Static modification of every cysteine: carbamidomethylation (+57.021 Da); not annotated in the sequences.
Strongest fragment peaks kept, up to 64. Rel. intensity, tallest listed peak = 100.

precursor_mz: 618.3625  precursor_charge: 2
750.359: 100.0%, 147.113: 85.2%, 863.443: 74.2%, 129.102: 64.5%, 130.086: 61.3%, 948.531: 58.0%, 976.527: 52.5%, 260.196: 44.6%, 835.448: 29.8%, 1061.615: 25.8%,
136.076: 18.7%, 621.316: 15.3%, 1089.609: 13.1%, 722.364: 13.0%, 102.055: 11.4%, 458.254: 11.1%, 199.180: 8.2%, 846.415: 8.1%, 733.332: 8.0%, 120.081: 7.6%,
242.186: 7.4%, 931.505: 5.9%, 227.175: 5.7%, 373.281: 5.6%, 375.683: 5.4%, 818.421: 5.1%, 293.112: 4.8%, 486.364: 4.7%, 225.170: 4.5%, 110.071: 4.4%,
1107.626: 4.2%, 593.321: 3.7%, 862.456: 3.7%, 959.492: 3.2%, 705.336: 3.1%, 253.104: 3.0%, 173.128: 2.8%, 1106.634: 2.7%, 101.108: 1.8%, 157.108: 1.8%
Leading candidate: RLGMYELLLK
Match probability: 99%
Theoretical neutral mass: 1234.7108 Da
Precursor error: -0.3 ppm
Explained intensity: 94%
Cleavages seen: 6 of 9
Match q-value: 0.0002
From protein: Inter alpha-trypsin inhibitor, heavy chain 4 (Itih4, F7EYF5)
Location: 153-162
Species: Rattus norvegicus
Neutral mass: 1234.710 Da
Fragment matches:
750.359: 100.0% b6, 147.113: 85.2% y1, 863.443: 74.2% b7, 129.102: 64.5% y1-18, 130.086: 61.3% y1-17, 948.531: 58.0% a8, 976.527: 52.5% b8, 260.196: 44.6% y2, 835.448: 29.8% a7, 1061.615: 25.8% a9,
136.076: 18.7% imm Y, 621.316: 15.3% b5, 1089.609: 13.1% b9, 722.364: 13.0% a6, 102.055: 11.4% imm E, 458.254: 11.1% b4, 199.180: 8.2% internal LL-28, 846.415: 8.1% b7-17, 733.332: 8.0% b6-17, 120.081: 7.6% ?,
242.186: 7.4% y2-18, 931.505: 5.9% ?, 227.175: 5.7% internal LL, 373.281: 5.6% y3, 375.683: 5.4% b6^2, 818.421: 5.1% ?, 293.112: 4.8% internal YE, 486.364: 4.7% y4, 225.170: 4.5% ?, 110.071: 4.4% ?,
1107.626: 4.2% ?, 593.321: 3.7% a5, 862.456: 3.7% ?, 959.492: 3.2% b8-17, 705.336: 3.1% ?, 253.104: 3.0% ?, 173.128: 2.8% ?, 1106.634: 2.7% ?, 101.108: 1.8% imm K, 157.108: 1.8% ?

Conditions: The analysed material came from Rattus norvegicus. The sample: method: nanoLC-MS/MS, data-dependent acquisition, label-free. Digestion protease: trypsin.